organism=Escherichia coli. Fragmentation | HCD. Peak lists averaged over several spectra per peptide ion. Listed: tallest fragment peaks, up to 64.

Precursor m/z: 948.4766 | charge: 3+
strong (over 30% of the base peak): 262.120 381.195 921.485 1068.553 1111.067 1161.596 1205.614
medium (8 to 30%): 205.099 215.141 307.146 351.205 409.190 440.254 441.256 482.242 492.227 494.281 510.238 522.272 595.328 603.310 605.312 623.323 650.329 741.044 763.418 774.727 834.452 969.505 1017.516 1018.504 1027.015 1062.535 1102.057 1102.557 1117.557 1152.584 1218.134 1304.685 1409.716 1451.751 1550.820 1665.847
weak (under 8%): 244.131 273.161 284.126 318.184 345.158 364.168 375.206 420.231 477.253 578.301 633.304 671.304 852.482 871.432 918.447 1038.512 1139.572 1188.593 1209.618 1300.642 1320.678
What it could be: {"GFGFITPADGSKDVFVHFSAIQGNGFK": "99%"}
Formula: C133H191N33O37; Bond coverage: 20 of 26; Protein: Cold shock-like protein CspC (cspC, P0A9Y6); Order not fixed by the main ion series: G1-F2, G10-K12, G23-N24, G25-K27
Marked peaks:
  205.099 b2
  215.141 int(IT)
  244.131 int(KD)
  262.120 b3
  273.161 int(GSK)
  284.126 int(PAD)
  318.184 int(GFI)
  351.205 y3
  381.195 a4
  409.190 b4
  494.281 a5
  522.272 b5
  595.328 a6
  603.310 y11(2+)
  605.312 b6-18
  623.323 b6
  633.304 y6-17
  650.329 y6
  763.418 y7
  834.452 y8
  921.485 y9
  969.505 y18(2+)
  1018.504 y19-17(2+)
  1027.015 y19(2+)
  1062.535 y20(2+)
  1068.553 y10
  1102.057 y21-18(2+)
  1102.557 y21-17(2+)
  1111.067 y21(2+)
  1152.584 b22-18(2+)
  1161.596 b22(2+)
  1188.593 y11-17
  1205.614 y11
  1209.618 y23-17(2+)
  1218.134 y23(2+)
  1304.685 y12
  1451.751 y13
  1550.820 y14
  1665.847 y15